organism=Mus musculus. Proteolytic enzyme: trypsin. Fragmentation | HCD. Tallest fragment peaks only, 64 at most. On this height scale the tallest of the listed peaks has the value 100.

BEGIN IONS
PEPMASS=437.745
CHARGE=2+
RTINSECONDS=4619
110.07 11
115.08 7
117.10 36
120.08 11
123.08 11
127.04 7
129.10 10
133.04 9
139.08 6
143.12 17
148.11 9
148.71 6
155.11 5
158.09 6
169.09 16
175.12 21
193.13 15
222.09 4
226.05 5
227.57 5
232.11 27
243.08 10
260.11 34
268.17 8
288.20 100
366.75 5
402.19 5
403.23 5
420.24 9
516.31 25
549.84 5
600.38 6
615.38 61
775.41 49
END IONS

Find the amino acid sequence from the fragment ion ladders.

Precursor: m/z 437.745; charge: 2+; neutral mass: 873.475 Da.

y series, reading in from the C-terminus, initial value water plus a proton (19.018):
y1 175.12: +156.10 = R
y2 288.20: +113.08 = L/I
y3 403.23: +115.03 = D
y4 516.31: +113.08 = L/I
y5 615.38: +99.07 = V
y6 775.41: +160.03 = C(+57.02)
From the final y ion to the full peptide (MH+): 99.07 = V

The assignment is VC(+57.02)VLDLR, and calculation gives its mass as 873.474 Da. The mass differences alone cannot distinguish L from I.

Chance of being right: 0.99
Ion assignments: 175.12 (y1); 288.20 (y2); 403.23 (y3); 516.31 (y4); 615.38 (y5); 775.41 (y6); 260.11 (b2); 158.09 (y1-NH3); 232.11 (a2); 133.04 (imm(C(cam)))